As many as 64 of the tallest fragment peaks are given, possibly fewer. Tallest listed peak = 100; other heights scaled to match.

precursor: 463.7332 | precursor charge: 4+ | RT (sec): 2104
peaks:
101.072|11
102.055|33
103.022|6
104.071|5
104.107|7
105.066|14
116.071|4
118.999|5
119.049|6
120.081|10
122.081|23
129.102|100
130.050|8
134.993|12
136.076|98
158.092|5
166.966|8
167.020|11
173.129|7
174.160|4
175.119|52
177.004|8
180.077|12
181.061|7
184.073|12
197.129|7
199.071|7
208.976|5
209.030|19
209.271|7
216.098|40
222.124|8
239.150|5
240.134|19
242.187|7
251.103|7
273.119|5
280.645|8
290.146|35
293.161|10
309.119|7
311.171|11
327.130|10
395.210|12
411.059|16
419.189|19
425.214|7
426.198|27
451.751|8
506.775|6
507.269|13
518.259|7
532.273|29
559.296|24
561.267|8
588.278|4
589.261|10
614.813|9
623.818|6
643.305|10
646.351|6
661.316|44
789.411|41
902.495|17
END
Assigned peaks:
175.119 y1
290.146 y2
419.189 y3
532.273 y4
661.316 y5
789.411 y6
395.210 y6 2+
902.495 y7
451.751 y7 2+
559.296 y9 2+
623.818 y10 2+
158.092 y1-NH3
273.119 y2-NH3
643.305 y5-H2O
506.775 y8-H2O 2+
507.269 y8-NH3 2+
614.813 y10-H2O 2+
239.150 b2-H2O
240.134 b2-NH3
120.081 b2-H2O 2+
311.171 b3-NH3
425.214 b4-H2O
426.198 b4-NH3
588.278 b5-H2O
589.261 b5-NH3
101.072 a1
216.098 internal SQ
242.187 internal IK
102.055 immonium E
136.076 immonium Y
Leading candidate: QKADYESQIKELEDR 99%
PTMs: none; Molecular formula: C78H126N22O30; Precursor mass error: +1.4 ppm; Matched intensity: 61%; Bond coverage: 9 of 14; Neutral mass: 1850.904 Da; Stretches of unproven order: Q1-Y5, S7-Q8

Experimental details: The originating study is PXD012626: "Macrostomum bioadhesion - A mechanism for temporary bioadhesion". The sample derives from Macrostomum lignano. Sample conditions: strain: DV1. The proteins underwent trypsin digestion. The instrument in this experiment was Q Exactive; ions were fragmented by HCD.